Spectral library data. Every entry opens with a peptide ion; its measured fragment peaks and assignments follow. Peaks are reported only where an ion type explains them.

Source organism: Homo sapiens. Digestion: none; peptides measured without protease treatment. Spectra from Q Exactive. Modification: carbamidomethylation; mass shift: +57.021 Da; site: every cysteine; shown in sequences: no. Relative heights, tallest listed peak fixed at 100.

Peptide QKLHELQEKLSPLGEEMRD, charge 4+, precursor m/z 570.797
736.291 / 100 "y6"
1414.770 / 54 "b12-NH3"
1317.716 / 37 "b11-NH3"
550.227 / 32 "y4"
421.185 / 20 "y3"
946.422 / 18 "y8"
679.270 / 15 "y5"
849.368 / 12 "y7"
102.055 / 11 "Imm-E"
718.035 / 11 "y18^3"
1584.873 / 11 "b14-NH3"
1527.854 / 9 "b13-NH3"
183.149 / 8 "internal-PL-CO"
731.421 / 8 "b6-H2O"
1526.856 / 8 "b13-H2O"
290.145 / 7 "y2"
187.071 / 7 "internal-GE"
718.276 / 7 "y6-H2O"
860.461 / 7 "b7-NH3"
732.405 / 7 "b6-NH3"
619.321 / 6 "b5-NH3"
1230.686 / 6 "b10-NH3"
240.133 / 6 "b2-NH3"
1334.745 / 6 "b11"
658.870 / 5 "b11-H2O^2"
159.076 / 5 "internal-GE-CO"
1514.721 / 4 "y13-NH3"
1006.521 / 4 "b8"
490.279 / 4 "b4-NH3"
211.143 / 4 "internal-PL"
110.071 / 4 "Imm-H"
989.510 / 4 "b8-NH3"
532.214 / 4 "y4-H2O"
1117.598 / 4 "b9-NH3"
Conf.: secure

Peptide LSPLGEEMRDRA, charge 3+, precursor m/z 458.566
1173.568 / 100 "y10"
1076.519 / 43 "y9"
963.433 / 39 "y8"
1260.600 / 16 "y11"
173.129 / 8 "a2"
183.149 / 8 "internal-PL-CO"
201.123 / 7 "b2"
648.325 / 5 "y5"
946.406 / 3 "y8-NH3"
246.157 / 3 "y2"
102.055 / 3 "Imm-E"
211.144 / 2 "internal-PL"
389.185 / 2 "y6^2"
578.281 / 1 "y10-H2O^2"
1059.479 / 1 "y9-NH3"
Conf.: secure

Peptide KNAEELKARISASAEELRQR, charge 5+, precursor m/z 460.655
2299.250 / 100 "p"
1614.909 / 70 "y14"
1486.811 / 53 "y13"
1727.992 / 50 "y15"
1986.074 / 43 "y17"
2171.154 / 39 "y19"
2057.111 / 34 "y18"
572.364 / 30 "y4"
1857.034 / 26 "y16"
1597.881 / 12 "y14-NH3"
2154.145 / 10 "y19-NH3"
1968.071 / 9 "y17-H2O"
988.518 / 8 "y8"
102.056 / 8 "Imm-E"
1598.862 / 5 "b15"
158.093 / 5 "y1-NH3"
351.206 / 4 "y5^2"
572.268 / 4 "b5"
1059.554 / 4 "y9"
555.245 / 4 "b5-NH3"
1146.588 / 3 "y10"
662.697 / 3 "y17^3"
173.093 / 3 "internal-AE-CO"
186.088 / 3 "internal-NA"
226.119 / 2 "b2-NH3"
175.120 / 2 "y1"
443.226 / 2 "b4"
666.365 / 2 "b18^3"
201.088 / 2 "internal-AE"
Conf.: secure

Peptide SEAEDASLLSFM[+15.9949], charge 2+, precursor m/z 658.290
166.053 / 100 "y1"
313.120 / 45 "y2"
120.081 / 31 "Imm-F"
217.081 / 30 "b2"
400.152 / 21 "y3"
189.086 / 17 "a2"
288.118 / 12 "b3"
513.236 / 10 "y4"
316.113 / 10 "internal-AED"
207.112 / 9 "internal-SF-CO"
249.123 / 8 "y2-CH4SO"
201.086 / 8 "internal-EA"
785.328 / 5 "b8-H2O"
102.055 / 5 "Imm-E"
201.123 / 5 "internal-SL"
585.213 / 5 "b6-H2O"
514.176 / 4 "b5-H2O"
672.243 / 4 "b7-H2O"
417.160 / 4 "b4"
235.107 / 3 "internal-SF"
270.108 / 3 "b3-H2O"
173.128 / 3 "internal-SL-CO"
626.321 / 3 "y5"
274.102 / 3 "internal-DAS"
245.076 / 3 "internal-ED"
382.139 / 3 "y3-H2O"
532.191 / 3 "b5"
495.224 / 3 "y4-H2O"
690.256 / 3 "b7"
985.438 / 2 "b10-H2O"
314.207 / 2 "internal-SLL"
713.350 / 2 "y6"
256.091 / 2 "internal-DAS-H2O"
Conf.: secure

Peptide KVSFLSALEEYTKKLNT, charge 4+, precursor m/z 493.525
462.270 / 100 "b4"
1238.657 / 99 "y10"
1396.729 / 80 "y12"
1125.580 / 75 "y9"
1309.701 / 68 "y11"
1107.570 / 43 "y9-H2O"
475.291 / 26 "y4"
120.081 / 24 "Imm-F"
575.354 / 24 "b5"
131.081 / 22 "internal-SA-CO"
867.488 / 22 "y7"
243.135 / 21 "internal-LE"
157.134 / 20 "internal-AL-CO"
215.138 / 19 "internal-LE-CO"
434.275 / 19 "a4"
136.075 / 18 "Imm-Y"
159.076 / 16 "internal-SA"
704.430 / 16 "y6"
644.373 / 14 "b6-H2O"
102.055 / 14 "y1-H2O"
272.160 / 14 "internal-LSA"
200.175 / 12 "a2"
217.082 / 11 "y2-NH3"
234.108 / 10 "y2"
185.128 / 10 "internal-AL"
498.767 / 10 "y8^2"
372.176 / 9 "internal-LEE"
733.426 / 9 "b7"
996.535 / 8 "y8"
850.464 / 8 "y7-NH3"
315.202 / 8 "b3"
216.097 / 7 "y2-H2O"
322.692 / 6 "b6-H2O^2"
445.245 / 6 "b4-NH3"
331.697 / 6 "b6^2"
257.195 / 6 "internal-KK"
228.170 / 5 "b2"
Conf.: secure

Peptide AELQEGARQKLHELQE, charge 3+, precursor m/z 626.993
1678.894 / 100 "y14"
201.087 / 51 "b2"
173.093 / 42 "a2"
1548.784 / 32 "y13-NH3"
1437.741 / 31 "y12"
1290.690 / 29 "y11-H2O"
783.411 / 24 "y13^2"
1878.973 / 16 "p"
831.443 / 16 "y14-NH3^2"
1731.904 / 14 "b15"
102.055 / 13 "Imm-E"
258.110 / 12 "y2-H2O"
148.061 / 12 "y1"
802.430 / 11 "b14^2"
710.378 / 9 "y12-H2O^2"
242.151 / 8 "internal-LQ"
110.072 / 6 "Imm-H"
654.850 / 6 "y11^2"
101.071 / 6 "Imm-Q"
259.093 / 6 "y2-NH3"
904.467 / 5 "y15^2"
581.826 / 5 "y9-H2O^2"
710.868 / 5 "y12-NH3^2"
774.397 / 5 "y13-H2O^2"
655.296 / 5 "y5"
276.121 / 4 "y2"
314.172 / 4 "b3"
681.363 / 4 "b12^2"
130.050 / 4 "y1-H2O"
267.108 / 4 "internal-HE"
380.193 / 4 "internal-LHE"
Conf.: secure